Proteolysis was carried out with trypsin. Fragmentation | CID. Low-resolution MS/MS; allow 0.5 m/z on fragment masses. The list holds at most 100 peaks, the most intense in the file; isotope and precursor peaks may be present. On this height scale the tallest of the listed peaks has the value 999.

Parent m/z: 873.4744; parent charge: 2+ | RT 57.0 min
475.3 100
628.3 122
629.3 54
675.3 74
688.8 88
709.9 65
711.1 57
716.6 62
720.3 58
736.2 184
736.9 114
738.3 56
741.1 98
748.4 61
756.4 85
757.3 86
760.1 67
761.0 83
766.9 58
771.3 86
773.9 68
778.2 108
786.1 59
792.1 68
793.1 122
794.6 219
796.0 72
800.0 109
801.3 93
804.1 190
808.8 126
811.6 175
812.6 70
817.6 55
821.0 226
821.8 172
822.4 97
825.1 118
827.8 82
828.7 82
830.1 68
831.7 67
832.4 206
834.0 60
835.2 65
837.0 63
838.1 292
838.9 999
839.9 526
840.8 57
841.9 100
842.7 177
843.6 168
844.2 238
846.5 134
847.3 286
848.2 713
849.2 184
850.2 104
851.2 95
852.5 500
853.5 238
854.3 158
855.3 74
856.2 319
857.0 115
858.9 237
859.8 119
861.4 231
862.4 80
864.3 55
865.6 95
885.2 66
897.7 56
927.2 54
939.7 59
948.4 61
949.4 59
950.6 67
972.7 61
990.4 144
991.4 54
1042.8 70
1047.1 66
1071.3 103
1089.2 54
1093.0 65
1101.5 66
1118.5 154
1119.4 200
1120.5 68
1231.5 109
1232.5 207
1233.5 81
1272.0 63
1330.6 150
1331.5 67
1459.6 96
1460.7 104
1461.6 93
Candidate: (cam)-TKEVIQEWSLTNIK
Estimated probability: 35%
Neutral mass: 1744.934 Da
Annotation:
y(7): 861.4
y(13)^2: 794.6
y(9): 1118.5
y(11): 1330.6
y(8): 990.4
b(5): 628.3
y(10): 1231.5
y(12) isotope: 1460.7
y(4): 475.3
y(12): 1459.6
b(6): 756.4
y(7) isotope: 862.4
y(6): 675.3
y(11) isotope: 1331.5
y(9)-NH3: 1101.5
y(8)-H2O: 972.7
b(6)-H2O: 738.3
b(5) isotope: 629.3
y(8) isotope: 991.4